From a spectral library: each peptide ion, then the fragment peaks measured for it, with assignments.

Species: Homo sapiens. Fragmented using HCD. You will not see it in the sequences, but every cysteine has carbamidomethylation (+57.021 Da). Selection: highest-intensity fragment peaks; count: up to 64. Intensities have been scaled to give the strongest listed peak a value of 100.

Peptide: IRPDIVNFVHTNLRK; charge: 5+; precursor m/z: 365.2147
mz=110.072 int=26.6 <imm. H>
mz=112.087 int=3.5 <imm. R-NH3>
mz=115.087 int=4.0
mz=120.081 int=37.6 <imm. F>
mz=127.087 int=3.1 <b2-NH3^2+>
mz=129.102 int=4.8 <y1-H2O>
mz=130.086 int=3.1 <y1-NH3>
mz=136.076 int=7.6
mz=138.066 int=3.2
mz=143.118 int=4.7
mz=147.113 int=4.7 <y1>
mz=169.097 int=3.2
mz=173.092 int=4.6
mz=175.086 int=3.2
mz=175.119 int=3.8 <b3-H2O^2+>
mz=185.042 int=2.7
mz=185.105 int=5.3
mz=185.165 int=5.9
mz=201.123 int=14.8
mz=203.052 int=3.4
mz=211.144 int=5.7
mz=213.087 int=19.2 <internal-PD>
mz=214.118 int=7.6 <internal-VN>
mz=217.097 int=2.8
mz=219.149 int=5.6
mz=234.123 int=18.5 <internal-NF-CO>
mz=237.135 int=6.6 <internal-VH>
mz=239.113 int=3.8 <internal-HT>
mz=245.091 int=3.4
mz=253.165 int=55.2 <b2-NH3>
mz=262.119 int=9.6 <internal-NF>
mz=270.192 int=17.7 <b2>
mz=283.143 int=2.8
mz=288.202 int=3.5
mz=303.212 int=3.6 <y2>
mz=326.171 int=8.9 <internal-PDI>
mz=347.227 int=3.6
mz=361.187 int=8.0 <internal-VNF>
mz=369.188 int=39.0 <internal-RPD>
mz=384.726 int=3.7 <y6^2+>
mz=402.245 int=2.9
mz=410.288 int=6.5
mz=415.233 int=3.3
mz=416.298 int=2.8 <y3>
mz=426.269 int=3.3
mz=434.261 int=2.9 <y7^2+>
mz=446.275 int=3.3
mz=482.272 int=100.0 <b4>
mz=503.294 int=9.2
mz=515.372 int=4.3
mz=516.379 int=4.4
mz=530.342 int=8.7 <y4>
mz=581.341 int=3.6
mz=595.356 int=19.4 <b5>
mz=613.377 int=3.1 <y5-H2O>
mz=614.362 int=4.8
mz=631.388 int=32.7 <y5>
mz=640.352 int=9.0
mz=641.368 int=6.9
mz=739.418 int=3.0
mz=750.433 int=4.7 <y6-H2O>
mz=768.446 int=30.6 <y6>
mz=808.463 int=3.6 <b7>
mz=867.516 int=10.0 <y7>
Certainty: 99%